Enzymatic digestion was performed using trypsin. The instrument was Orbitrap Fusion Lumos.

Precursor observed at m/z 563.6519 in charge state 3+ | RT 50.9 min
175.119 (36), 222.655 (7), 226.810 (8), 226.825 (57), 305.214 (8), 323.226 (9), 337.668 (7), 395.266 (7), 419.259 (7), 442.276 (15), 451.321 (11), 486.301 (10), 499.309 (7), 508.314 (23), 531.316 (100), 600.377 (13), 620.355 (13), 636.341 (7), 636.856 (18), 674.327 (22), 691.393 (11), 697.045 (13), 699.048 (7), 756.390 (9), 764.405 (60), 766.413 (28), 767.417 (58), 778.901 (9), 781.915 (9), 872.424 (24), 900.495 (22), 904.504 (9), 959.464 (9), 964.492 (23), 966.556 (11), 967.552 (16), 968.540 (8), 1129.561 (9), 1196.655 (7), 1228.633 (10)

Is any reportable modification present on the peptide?
Yes. What should be reported: a TMTpro tag on the N-terminus and carbamidomethylation on C9.

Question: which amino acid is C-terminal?
R (arginine).

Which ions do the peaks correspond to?
175.119 = y1 +R | 674.327 = y5 | 337.668 = y5^2 | 872.424 = y7 +PT | 959.464 = y8 +S | 1129.561 = y10 +GL | 1228.633 = y11 +V | 508.314 = b7^2 | 636.856 = b9^2 +PC[Carbamidomethyl] | 600.377 = b3-NH3 | 499.309 = b7-H2O^2 | 305.214 = intact tag

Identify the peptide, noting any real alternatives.
[TMTpro]-RVGLSPTPC[Carbamidomethyl]LER (0.99)

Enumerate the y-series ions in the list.
y1, y5, y7, y8, y10 and y11.

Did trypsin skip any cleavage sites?
missed=1; after R1.

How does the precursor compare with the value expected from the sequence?
The error is -1.5 ppm, given a calculated m/z of 563.6527.

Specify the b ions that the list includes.
b7 and b9.